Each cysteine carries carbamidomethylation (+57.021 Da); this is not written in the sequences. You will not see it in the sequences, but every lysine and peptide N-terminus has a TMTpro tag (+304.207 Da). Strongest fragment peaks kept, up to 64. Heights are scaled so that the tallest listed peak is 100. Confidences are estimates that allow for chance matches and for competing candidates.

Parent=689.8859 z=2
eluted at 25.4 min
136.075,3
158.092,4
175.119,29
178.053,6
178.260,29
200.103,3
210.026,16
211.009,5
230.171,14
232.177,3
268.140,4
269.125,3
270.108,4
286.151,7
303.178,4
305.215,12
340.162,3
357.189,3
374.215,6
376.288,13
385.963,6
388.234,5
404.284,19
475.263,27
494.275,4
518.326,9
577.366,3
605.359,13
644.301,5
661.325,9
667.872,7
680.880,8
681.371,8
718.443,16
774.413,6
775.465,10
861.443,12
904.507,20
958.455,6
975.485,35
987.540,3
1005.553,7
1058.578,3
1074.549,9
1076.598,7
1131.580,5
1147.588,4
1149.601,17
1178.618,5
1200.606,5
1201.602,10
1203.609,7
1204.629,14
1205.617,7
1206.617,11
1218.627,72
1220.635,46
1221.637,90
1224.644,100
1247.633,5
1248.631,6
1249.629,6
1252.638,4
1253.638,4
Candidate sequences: {"VNSLGETAQR": "confident, 99%"}
PTMs: only the fixed ones | Calculated mass: 1377.7537 Da | Precursor error: +2.6 ppm | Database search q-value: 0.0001 | Order not shown by the fragments: none
What each peak is: y9 = 975.485; y1 = 175.119; y4 = 475.263; b6 = 904.507; b1 = 404.284; b4 = 718.443; b3 = 605.359; a1 = 376.288; intact tag = 305.215; y8 = 861.443; b5 = 775.465; b2 = 518.326; y6 = 661.325; precursor-17(2+) = 681.371; precursor-18(2+) = 680.880; y2-17 = 286.151; b8 = 1076.598; b7 = 1005.553; y9-17 = 958.455; y3 = 374.215; y7 = 774.413; y6-17 = 644.301; y2 = 303.178; y1-17 = 158.092; b7-18 = 987.540; y3-17 = 357.189; a3 = 577.366; b8-18 = 1058.578

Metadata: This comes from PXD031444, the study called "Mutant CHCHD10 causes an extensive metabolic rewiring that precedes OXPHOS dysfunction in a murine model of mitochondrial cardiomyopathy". Origin (species): Mus musculus. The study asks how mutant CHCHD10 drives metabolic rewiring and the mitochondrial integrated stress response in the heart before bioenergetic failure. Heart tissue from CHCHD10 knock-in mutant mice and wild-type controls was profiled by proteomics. Conditions of this sample: material: heart. Proteins were subjected to digestion with trypsin. Mass spectrometer: Orbitrap Fusion Lumos. Fragmentation method: HCD.